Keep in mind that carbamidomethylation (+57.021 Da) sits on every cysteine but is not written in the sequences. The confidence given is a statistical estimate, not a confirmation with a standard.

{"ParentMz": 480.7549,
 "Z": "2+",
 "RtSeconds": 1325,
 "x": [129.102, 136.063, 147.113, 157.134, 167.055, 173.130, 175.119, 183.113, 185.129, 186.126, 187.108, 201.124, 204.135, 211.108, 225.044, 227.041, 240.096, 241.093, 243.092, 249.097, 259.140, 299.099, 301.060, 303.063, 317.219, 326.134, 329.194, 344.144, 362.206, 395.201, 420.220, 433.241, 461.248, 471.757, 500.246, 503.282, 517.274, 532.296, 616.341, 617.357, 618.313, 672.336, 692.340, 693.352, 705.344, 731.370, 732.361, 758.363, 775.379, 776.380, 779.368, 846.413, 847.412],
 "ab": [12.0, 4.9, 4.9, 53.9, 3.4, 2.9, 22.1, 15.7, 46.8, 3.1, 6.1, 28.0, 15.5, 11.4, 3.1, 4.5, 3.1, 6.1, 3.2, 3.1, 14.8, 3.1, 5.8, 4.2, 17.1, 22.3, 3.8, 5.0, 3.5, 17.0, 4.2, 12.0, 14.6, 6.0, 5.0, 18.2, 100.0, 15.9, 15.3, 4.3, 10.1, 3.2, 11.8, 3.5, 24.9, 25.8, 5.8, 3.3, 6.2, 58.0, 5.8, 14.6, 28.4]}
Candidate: LAASN(deam)GELGK [confident, 99%]
Intensity explained: 40%
Bond coverage: 8 of 9
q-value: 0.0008
Protein's organism: Brucella abortus
Neutral mass: 959.495 Da
Peak labels: 776.38: y8, 157.13: a2, 185.13: b2, 847.41: y9, 705.34: y7, 503.28: y5, 317.22: y3, 204.14: y2, 129.10: y1-H2O, 618.31: y6, 187.11: y2-NH3, 147.11: y1, 758.36: y8-H2O, 186.13: y2-H2O

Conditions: The sample material stems from Brucella abortus. Recorded for this sample: strain: 104-M; material: cells. Proteins were proteolysed with trypsin. Analysis was carried out on Q Exactive.